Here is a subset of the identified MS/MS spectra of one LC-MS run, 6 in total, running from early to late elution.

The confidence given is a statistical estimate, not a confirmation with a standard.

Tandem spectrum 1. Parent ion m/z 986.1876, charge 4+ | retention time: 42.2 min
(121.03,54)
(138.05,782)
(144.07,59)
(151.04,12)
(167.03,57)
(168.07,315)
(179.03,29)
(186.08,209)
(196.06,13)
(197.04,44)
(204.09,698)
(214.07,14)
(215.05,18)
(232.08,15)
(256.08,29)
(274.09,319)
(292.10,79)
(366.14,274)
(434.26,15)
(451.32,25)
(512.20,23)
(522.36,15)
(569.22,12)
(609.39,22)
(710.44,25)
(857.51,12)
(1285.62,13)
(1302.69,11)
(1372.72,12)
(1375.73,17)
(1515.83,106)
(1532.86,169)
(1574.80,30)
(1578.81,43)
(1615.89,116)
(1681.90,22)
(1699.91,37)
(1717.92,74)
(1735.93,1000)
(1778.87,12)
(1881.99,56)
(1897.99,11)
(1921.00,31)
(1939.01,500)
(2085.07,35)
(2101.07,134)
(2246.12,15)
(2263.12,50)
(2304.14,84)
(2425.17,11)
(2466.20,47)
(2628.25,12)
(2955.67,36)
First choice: (+304.21)-EQNFTSAK(+304.21) with an N-glycan of about 2409 Da, composition not settled
Certainty: very likely, 90%
Identified fragments: y1 451.32, y2 522.36, y3 609.39, y4 710.44, y5 857.51, b1 434.26, ox HexNAc fragment 138.05, ox HexNAc fragment 144.07, ox HexNAc-2H2O 168.07, ox HexNAc-H2O 186.08, ox HexNAc 204.09, ox NeuAc-H2O 274.09, ox NeuAc 292.10, ox HexHexNAc 366.14, ox HexHexNAcFuc 512.20, Y0 1532.86, Y1 1735.93, Y1+Fuc 1881.99, Y2 1939.01, Y2+Fuc 2085.07, Y3 2101.07, Y4 2263.12, Y5 2425.17

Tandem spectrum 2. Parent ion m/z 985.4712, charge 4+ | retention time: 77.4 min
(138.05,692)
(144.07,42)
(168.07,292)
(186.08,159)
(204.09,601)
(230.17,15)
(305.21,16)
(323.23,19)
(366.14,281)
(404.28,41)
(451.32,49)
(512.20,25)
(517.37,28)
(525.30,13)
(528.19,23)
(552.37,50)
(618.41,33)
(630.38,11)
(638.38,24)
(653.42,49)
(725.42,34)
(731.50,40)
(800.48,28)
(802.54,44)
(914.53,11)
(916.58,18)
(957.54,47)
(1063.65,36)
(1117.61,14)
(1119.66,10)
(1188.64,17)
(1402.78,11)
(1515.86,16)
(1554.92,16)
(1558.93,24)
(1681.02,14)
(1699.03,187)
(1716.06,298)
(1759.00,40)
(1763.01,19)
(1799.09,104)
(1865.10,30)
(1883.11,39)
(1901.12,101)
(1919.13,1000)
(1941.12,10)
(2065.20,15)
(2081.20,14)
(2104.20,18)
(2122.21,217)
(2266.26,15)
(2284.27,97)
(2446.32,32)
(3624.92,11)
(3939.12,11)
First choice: (+304.21)-VLTLANFTTK(+304.21) carrying about 2223 Da of N-glycan of unsettled composition
Certainty: very likely, 90%
Identified fragments: y1 451.32, y2 552.37, y3 653.42, y4 800.48, y5 914.53, b1 404.28, b2 517.37, b3 618.41, b4 731.50, b5 802.54, b6 916.58, b7 1063.65, ox HexNAc fragment 138.05, ox HexNAc fragment 144.07, ox HexNAc-2H2O 168.07, ox HexNAc-H2O 186.08, ox HexNAc 204.09, ox HexHexNAc 366.14, ox HexHexNAcFuc 512.20, ox Hex2HexNAc 528.19, Y0 1716.06, Y1 1919.13, Y1+Fuc 2065.20, Y2 2122.21, Y3 2284.27, Y4 2446.32, whole tag 305.21

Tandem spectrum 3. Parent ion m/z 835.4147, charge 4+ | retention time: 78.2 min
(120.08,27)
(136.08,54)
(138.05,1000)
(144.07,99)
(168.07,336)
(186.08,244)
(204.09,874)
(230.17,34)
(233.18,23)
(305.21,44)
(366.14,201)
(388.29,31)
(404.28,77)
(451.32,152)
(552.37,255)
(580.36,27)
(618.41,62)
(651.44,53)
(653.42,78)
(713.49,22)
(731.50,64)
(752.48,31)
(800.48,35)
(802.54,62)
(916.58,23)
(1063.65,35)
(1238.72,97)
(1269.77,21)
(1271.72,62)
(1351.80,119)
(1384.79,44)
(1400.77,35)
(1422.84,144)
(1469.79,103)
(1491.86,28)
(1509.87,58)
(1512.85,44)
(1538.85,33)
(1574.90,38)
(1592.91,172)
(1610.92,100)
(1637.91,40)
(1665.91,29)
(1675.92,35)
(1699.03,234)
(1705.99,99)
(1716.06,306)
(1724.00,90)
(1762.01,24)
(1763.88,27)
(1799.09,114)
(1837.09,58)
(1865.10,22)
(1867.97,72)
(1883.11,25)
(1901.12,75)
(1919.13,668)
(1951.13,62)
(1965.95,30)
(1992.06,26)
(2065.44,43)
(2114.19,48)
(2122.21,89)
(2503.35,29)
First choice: (+304.21)-VLTLAN(+1622.58)FTTK(+304.21)
Certainty: very likely, 90%
Modified residues: a TMTpro tag on the N-terminus, an N-glycan of composition HexNAc4Hex5 on N6 and a TMTpro tag on K10
Molecular formula: C129[13C]14H238N18[15N]4O66
Bond coverage: 8 of 9
Identified fragments: y1 451.32, y2 552.37, y3 653.42, y4 800.48, b1 404.28, b3 618.41, b4 731.50, b5 802.54, b6 916.58, b7 1063.65, b4-H2O 713.49, ox HexNAc fragment 138.05, ox HexNAc fragment 144.07, ox HexNAc-2H2O 168.07, ox HexNAc-H2O 186.08, ox HexNAc 204.09, ox HexHexNAc 366.14, Y0 1716.06, Y1 1919.13, Y2 2122.21, imm. F 120.08, whole tag 305.21

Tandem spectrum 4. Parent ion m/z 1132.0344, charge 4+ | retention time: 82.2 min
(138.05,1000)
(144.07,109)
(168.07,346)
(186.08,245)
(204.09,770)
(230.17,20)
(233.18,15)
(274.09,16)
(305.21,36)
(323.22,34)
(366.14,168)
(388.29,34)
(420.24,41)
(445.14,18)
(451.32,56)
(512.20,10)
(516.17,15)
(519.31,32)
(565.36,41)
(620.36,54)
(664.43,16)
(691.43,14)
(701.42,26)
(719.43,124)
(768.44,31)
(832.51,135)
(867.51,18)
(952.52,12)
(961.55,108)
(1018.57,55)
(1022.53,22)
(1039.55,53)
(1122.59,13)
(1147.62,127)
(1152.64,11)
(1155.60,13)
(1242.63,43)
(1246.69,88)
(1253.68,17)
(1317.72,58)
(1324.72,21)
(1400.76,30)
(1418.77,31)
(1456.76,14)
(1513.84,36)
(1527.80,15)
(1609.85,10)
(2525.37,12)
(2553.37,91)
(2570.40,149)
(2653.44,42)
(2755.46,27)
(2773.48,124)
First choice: (+304.21)-DVTVIEGEVATISC(+57.02)QVNK(+304.21) with an N-glycan of about 1955 Da, composition not settled
Certainty: very likely, 90%
Identified fragments: y1 451.32, y2 565.36, y3 664.43, y5 952.52, y6 1039.55, y7 1152.64, y8 1253.68, y9 1324.72, y12 1609.85, b1 420.24, b2 519.31, b3 620.36, b4 719.43, b5 832.51, b6 961.55, b7 1018.57, b8 1147.62, b9 1246.69, b10 1317.72, b11 1418.77, y6-NH3 1022.53, b4-H2O 701.42, b11-H2O 1400.76, b12-H2O 1513.84, a4 691.43, ox HexNAc fragment 138.05, ox HexNAc fragment 144.07, ox HexNAc-2H2O 168.07, ox HexNAc-H2O 186.08, ox HexNAc 204.09, ox NeuAc-H2O 274.09, ox HexHexNAc 366.14, Y0 2570.40, Y1 2773.48, whole tag 305.21

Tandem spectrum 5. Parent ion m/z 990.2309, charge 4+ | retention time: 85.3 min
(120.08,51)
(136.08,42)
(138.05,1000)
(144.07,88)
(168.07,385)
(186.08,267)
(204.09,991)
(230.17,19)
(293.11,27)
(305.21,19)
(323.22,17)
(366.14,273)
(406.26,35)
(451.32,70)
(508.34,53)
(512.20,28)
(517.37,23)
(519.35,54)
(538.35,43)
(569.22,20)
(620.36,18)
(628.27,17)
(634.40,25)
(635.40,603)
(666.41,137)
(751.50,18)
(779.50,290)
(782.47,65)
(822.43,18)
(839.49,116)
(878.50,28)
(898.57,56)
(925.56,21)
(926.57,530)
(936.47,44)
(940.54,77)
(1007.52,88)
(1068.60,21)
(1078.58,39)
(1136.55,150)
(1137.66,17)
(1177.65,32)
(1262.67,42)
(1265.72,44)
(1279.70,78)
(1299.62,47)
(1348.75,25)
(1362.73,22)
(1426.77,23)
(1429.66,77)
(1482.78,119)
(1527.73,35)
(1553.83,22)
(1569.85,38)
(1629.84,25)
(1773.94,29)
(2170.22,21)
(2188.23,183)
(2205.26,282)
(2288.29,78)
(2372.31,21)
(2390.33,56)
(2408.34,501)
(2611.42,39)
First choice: (+304.21)-TLFLFPNQTGFPSK(+304.21) carrying about 1753 Da of N-glycan of unsettled composition
Certainty: very likely, 90%
Identified fragments: y1 451.32, y2 538.35, y3 635.40, y4 782.47, y5 839.49, y6 940.54, y7 1068.60, y9 1279.70, y10 1426.77, b1 406.26, b2 519.35, b3 666.41, b4 779.50, b5 926.57, b7 1137.66, b8 1265.72, y9-NH3 1262.67, b11-NH3 1553.83, a4 751.50, a5 898.57, ox HexNAc fragment 138.05, ox HexNAc fragment 144.07, ox HexNAc-2H2O 168.07, ox HexNAc-H2O 186.08, ox HexNAc 204.09, ox HexHexNAc 366.14, ox HexHexNAcFuc 512.20, Y0 2205.26, Y1 2408.34, Y2 2611.42, imm. F 120.08, whole tag 305.21

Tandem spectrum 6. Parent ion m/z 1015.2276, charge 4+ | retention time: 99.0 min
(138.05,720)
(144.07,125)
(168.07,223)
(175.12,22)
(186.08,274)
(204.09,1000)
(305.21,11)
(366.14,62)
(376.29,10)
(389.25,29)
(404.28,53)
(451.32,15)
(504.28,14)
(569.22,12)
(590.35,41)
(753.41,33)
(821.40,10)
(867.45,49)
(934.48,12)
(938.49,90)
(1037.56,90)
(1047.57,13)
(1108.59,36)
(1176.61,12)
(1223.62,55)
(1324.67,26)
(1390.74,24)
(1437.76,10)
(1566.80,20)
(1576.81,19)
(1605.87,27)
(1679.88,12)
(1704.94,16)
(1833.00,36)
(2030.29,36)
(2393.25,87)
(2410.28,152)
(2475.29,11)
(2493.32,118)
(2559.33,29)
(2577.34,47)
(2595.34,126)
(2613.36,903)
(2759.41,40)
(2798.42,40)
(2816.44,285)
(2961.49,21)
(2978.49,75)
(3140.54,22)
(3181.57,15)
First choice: (+304.21)-VGEYNAVADTLEIIN(+1647.61)DTIR
Certainty: very likely, 90%
Modified residues: a TMTpro tag on the N-terminus and an N-glycan of composition HexNAc5Hex3Fuc1 on N15
Molecular formula: C163[13C]7H278N30[15N]2O80
Bond coverage: 15 of 18
Identified fragments: y1 175.12, y3 389.25, y4 504.28, b1 404.28, b3 590.35, b4 753.41, b5 867.45, b6 938.49, b7 1037.56, b8 1108.59, b9 1223.62, b10 1324.67, b11 1437.76, b12 1566.80, b13 1679.88, a1 376.29, ox HexNAc fragment 138.05, ox HexNAc fragment 144.07, ox HexNAc-2H2O 168.07, ox HexNAc-H2O 186.08, ox HexNAc 204.09, ox HexHexNAc 366.14, Y0 2410.28, Y1 2613.36, Y1+Fuc 2759.41, Y2 2816.44, Y3 2978.49, Y4 3140.54, whole tag 305.21

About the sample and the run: Taxonomy: Rattus norvegicus. Sample details: material: hippocampus; time: aged (70 weeks old at start); tmt mix: ethanol gavage and water gavage rats; fraction: 19. Peptides were generated by digestion with trypsin. The mass spectrometer used for acquisition was Q Exactive HF.